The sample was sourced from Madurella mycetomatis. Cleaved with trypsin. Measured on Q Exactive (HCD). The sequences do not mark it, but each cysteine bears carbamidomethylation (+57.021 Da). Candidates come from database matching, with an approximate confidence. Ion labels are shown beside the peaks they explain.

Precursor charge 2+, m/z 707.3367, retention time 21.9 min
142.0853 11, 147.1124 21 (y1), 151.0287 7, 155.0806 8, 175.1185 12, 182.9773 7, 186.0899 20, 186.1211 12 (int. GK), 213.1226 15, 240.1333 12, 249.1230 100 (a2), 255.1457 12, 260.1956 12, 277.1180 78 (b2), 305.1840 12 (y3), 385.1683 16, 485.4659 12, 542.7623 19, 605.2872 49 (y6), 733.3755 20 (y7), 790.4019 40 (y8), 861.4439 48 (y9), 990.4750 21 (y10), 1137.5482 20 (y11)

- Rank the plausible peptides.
  FEFEAGKGNEGTK
Probability correct: 99%

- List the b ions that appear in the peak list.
  b2.

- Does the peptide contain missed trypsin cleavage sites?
  Uncut after K7; total 1.